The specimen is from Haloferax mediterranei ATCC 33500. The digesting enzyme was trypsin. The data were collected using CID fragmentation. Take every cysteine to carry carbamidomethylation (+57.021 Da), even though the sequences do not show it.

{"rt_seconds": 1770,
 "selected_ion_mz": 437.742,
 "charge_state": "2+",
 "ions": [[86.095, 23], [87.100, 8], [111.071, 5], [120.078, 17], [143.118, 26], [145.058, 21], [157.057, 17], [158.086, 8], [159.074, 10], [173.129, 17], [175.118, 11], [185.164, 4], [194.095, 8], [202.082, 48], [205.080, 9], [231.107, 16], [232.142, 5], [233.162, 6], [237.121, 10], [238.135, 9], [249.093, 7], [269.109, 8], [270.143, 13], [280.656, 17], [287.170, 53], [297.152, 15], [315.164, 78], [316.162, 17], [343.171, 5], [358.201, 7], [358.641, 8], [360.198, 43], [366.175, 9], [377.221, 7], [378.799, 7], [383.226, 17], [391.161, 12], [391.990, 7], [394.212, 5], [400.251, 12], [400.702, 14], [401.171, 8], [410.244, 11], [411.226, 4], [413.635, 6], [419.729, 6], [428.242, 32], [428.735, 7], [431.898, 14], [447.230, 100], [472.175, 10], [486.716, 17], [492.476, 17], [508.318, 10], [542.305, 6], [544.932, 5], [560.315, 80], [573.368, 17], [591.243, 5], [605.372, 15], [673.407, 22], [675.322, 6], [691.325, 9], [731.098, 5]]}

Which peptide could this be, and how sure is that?
SGGLLSGAGR
Certainty: almost certain, 99%
Also possible: -

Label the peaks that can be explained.
175.118,y1
232.142,y2
360.198,y4
447.230,y5
560.315,y6
280.656,y6++
673.407,y7
202.082,b3
315.164,b4
428.242,b5
343.171,y4-NH3
542.305,y6-H2O
297.152,b4-H2O
410.244,b5-H2O
287.170,a4
400.251,a5
428.735,parent-H2O++
86.095,immonium L/I

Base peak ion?
The m/z 447.230 peak is y5, meaning the last 5 residues (SGAGR), charge 1+.

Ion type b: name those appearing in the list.
b3, b4 and b5.